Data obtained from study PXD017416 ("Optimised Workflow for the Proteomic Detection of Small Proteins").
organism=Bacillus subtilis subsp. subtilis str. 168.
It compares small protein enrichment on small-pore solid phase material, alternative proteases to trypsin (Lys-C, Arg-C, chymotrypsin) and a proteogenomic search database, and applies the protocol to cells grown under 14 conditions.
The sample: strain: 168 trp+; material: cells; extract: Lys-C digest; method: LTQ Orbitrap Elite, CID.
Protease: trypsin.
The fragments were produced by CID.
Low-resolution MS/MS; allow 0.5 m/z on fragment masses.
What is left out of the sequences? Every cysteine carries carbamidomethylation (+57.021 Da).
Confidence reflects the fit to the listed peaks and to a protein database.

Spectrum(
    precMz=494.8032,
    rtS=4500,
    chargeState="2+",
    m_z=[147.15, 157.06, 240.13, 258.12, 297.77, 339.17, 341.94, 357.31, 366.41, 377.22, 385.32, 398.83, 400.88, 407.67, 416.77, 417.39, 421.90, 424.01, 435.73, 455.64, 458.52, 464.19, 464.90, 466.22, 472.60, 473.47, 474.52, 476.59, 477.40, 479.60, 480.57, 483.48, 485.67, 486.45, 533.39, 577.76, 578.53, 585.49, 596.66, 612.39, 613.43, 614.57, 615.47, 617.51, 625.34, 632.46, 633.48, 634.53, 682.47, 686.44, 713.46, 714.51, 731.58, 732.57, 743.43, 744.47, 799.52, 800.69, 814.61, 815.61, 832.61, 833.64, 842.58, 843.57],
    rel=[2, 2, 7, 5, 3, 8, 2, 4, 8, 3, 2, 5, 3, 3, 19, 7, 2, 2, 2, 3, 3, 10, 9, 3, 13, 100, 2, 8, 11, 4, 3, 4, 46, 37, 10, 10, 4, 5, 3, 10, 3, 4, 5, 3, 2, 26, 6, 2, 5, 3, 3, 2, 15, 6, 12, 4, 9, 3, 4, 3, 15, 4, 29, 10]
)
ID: (+43.01)-LTVVRMVK, likely
Observed mass: 987.592 Da
Labelled peaks:
147.15: y1
157.06: b1
240.13: b2-H2O
258.12: b2
339.17: b3-H2O
357.31: b3
366.41: y6++
377.22: y3
416.77: y7++
485.67: precursor-H2O++
533.39: y4
612.39: b5
613.43: b5 iso1
615.47: y5-NH3
632.46: y5
633.48: y5 iso1
731.58: y6
732.57: y6 iso1
743.43: b6
744.47: b6 iso1
832.61: y7
833.64: y7 iso1
842.58: b7
843.57: b7 iso1